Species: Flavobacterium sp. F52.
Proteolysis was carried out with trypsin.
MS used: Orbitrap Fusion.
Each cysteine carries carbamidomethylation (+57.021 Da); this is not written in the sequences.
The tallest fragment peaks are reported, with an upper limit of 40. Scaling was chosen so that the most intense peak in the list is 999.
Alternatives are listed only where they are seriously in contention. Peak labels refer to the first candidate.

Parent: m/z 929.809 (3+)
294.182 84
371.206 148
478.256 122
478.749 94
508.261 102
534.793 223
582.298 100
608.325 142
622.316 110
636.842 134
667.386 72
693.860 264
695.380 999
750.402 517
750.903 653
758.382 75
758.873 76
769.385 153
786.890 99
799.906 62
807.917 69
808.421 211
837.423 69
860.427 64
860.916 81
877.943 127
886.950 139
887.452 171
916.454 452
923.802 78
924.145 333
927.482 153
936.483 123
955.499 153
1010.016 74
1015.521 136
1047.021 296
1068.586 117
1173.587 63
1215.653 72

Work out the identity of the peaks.
y2	294.182
y5	622.316
y6	769.385
y7	916.454
y8	1015.521
y8 2+	508.261
y10	1173.587
y13 2+	758.382
y14 2+	786.890
y15 2+	860.427
y18 2+	1047.021
b3	371.206
b5	582.298
b6	695.380
b8	955.499
b8 2+	478.256
b9	1068.586
b9 2+	534.793
b10	1215.653
b10 2+	608.325
b11 2+	636.842
b12 2+	693.860
b13 2+	750.402
b14 2+	807.917
b16 2+	886.950
b17 2+	936.483
b18 2+	1010.016
b16-H2O 2+	877.943
b17-H2O 2+	927.482
a6	667.386
prec-H2O 3+	923.802
prec-NH3 3+	924.145
b13 2+ isotope	750.903
b16 2+ isotope	887.452

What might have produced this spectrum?
1) DRVPNIPYLFGNLDGTVFFNDVFK, near certain